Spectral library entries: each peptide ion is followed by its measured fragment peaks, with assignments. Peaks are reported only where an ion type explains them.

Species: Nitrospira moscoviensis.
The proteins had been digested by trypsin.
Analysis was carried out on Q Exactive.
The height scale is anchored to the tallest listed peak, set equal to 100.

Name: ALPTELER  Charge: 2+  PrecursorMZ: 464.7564
70.065 <100> = imm. P
74.060 <3> = imm. T
84.044 <3> = imm. E-18
86.097 <55> = imm. L/I
102.055 <3> = imm. E
112.087 <2> = imm. R-17
157.133 <52> = a2
171.112 <14> = int. PT-28
175.118 <19> = y1
181.096 <2> = int. PT-18
185.127 <9> = b2
199.106 <9> = int. PT
287.134 <2> = y2-17
304.160 <2> = y2
310.139 <2> = int. PTE-18
328.146 <2> = int. PTE
372.696 <27> = y6^2+
417.243 <5> = y3
546.285 <17> = y4
647.332 <36> = y5
726.372 <2> = y6-18
744.384 <30> = y6
Confidence in the match: high, 99%

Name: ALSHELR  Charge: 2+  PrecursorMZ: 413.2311
60.045 <10> = imm. S
84.045 <9> = imm. E-18
86.097 <100> = imm. L/I
110.071 <35> = imm. H
157.133 <81> = a2
175.118 <42> = y1
185.128 <21> = b2
244.162 <8> = a3
277.655 <20> = y4^2+
288.202 <25> = y2
321.170 <31> = y5^2+
417.245 <17> = y3
554.299 <14> = y4
641.330 <32> = y5
Confidence in the match: high, 99%